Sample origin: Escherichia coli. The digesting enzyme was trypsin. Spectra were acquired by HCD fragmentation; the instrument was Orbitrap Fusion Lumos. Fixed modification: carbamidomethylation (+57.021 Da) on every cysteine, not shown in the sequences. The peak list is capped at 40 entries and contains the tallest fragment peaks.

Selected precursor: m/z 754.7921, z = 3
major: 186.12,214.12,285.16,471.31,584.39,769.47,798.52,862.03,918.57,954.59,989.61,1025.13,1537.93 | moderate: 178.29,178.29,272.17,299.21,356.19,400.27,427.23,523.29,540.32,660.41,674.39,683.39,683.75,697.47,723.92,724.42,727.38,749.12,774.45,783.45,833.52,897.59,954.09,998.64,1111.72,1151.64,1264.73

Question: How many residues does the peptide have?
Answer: The peptide is 22 residues long.

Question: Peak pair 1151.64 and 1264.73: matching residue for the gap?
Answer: Spacing 113.09 -> leucine or isoleucine (L/I), residue mass 113.08.

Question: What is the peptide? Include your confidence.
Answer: NVAAALGKPLSELTVTILAKPR 0.99

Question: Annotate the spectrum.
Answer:
mz,ion
186.12,a2
798.52,y7
1025.13,y20 2+
214.12,b2
584.39,y5
862.03,y16 2+
1537.93,y14
989.61,y19 2+
954.59,y18 2+ isotope
918.57,y17 2+
769.47,y14 2+
285.16,b3
471.31,y4
998.64,y9
697.47,y6
427.23,b5
897.59,y8
356.19,b4
954.09,y18 2+
400.27,y3
540.32,b6
774.45,b16-H2O 2+
683.75,y20 3+
674.39,b14-H2O 2+
272.17,y2
1151.64,b12
749.12,parent-NH3 3+
683.39,b14 2+
724.42,b15-H2O 2+ isotope
833.52,y15 2+
783.45,b16 2+
299.21,internal LGK
1111.72,y10
1264.73,b13
523.29,b6-NH3
723.92,b15-H2O 2+